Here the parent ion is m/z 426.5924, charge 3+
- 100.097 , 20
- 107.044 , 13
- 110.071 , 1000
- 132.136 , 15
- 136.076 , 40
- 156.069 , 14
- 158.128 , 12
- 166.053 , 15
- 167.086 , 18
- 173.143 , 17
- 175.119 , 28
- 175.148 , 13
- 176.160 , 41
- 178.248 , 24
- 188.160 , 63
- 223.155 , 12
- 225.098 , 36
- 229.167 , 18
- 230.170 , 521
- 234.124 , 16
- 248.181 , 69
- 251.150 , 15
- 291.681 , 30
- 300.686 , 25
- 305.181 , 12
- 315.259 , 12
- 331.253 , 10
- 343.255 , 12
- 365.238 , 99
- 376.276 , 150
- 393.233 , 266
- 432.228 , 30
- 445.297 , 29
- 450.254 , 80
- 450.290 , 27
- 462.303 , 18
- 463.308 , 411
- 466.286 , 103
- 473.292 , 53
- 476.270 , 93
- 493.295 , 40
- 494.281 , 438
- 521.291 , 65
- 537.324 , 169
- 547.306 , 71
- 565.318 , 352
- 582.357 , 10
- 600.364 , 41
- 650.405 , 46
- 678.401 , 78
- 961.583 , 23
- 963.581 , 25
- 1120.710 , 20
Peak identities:
| m/z | ion |
|---|---|
| 376.28 | y1 |
| 463.31 | y2 |
| 600.36 | y3 |
| 300.69 | y3^2 |
| 393.23 | b1 |
| 494.28 | b2 |
| 565.32 | b3 |
| 678.40 | b4 |
| 445.30 | y2-H2O |
| 223.16 | y2-H2O^2 |
| 582.36 | y3-H2O |
| 291.68 | y3-H2O^2 |
| 476.27 | b2-H2O |
| 547.31 | b3-H2O |
| 365.24 | a1 |
| 466.29 | a2 |
| 537.32 | a3 |
| 650.41 | a4 |
| 225.10 | int HS |
| 251.15 | int LH |
| 110.07 | imm H |
| 136.08 | imm Y |
| 230.17 | whole tag |
Best hit: [TMT6plex]-YTALHSK[TMT6plex], 99%
Modified residues: a TMT 6/10/11-plex tag on the N-terminus and a TMT 6/10/11-plex tag on K7
Calculated monoisotopic mass: 1276.7545 Da
Mass error: +0.7 ppm
Explained intensity: 83%
Bonds covered: 6 of 6
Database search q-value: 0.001
Species: Homo sapiens
Order taken from the database: none

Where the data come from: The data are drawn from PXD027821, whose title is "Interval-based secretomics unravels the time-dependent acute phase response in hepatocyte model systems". Organism(s): Homo sapiens. Experimental condition: material: secretome (cell culture supernatant). The proteins had been digested by trypsin. Data acquired on Q Exactive.